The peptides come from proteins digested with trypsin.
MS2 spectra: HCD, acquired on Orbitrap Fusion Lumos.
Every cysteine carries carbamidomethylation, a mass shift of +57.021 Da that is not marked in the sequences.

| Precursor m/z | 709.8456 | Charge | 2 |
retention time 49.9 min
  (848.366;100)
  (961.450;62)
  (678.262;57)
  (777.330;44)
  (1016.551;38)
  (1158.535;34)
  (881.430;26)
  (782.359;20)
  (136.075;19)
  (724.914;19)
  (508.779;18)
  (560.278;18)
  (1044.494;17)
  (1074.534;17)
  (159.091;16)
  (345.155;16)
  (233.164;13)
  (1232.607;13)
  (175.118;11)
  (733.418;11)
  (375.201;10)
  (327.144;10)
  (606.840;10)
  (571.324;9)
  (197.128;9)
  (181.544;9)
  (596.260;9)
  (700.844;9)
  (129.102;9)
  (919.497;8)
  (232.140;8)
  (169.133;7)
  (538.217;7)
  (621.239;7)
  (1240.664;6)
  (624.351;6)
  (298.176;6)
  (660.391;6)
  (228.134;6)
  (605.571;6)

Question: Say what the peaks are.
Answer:
y8: 848.37
y9: 961.45
y6: 678.26
y7: 777.33
y10: 1074.53
immonium W: 159.09
b3: 345.16
y12: 1232.61
y1: 175.12
b3-18: 327.14
b5: 571.32
parent-18(2+): 700.84
y2: 232.14
y5: 621.24
b6-18: 624.35
internal-AVG: 228.13

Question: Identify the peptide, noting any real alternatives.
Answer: WGTLLAVGCNDGR
How sure: 99%
Runners-up: none found

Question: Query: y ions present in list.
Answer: y1, y2, y5, y6, y7, y8, y9, y10 and y12.

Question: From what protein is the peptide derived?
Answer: Retinoblastoma-binding protein 5 (RBBP5, Q15291), residues 35 to 47.

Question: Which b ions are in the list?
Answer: b3 and b5.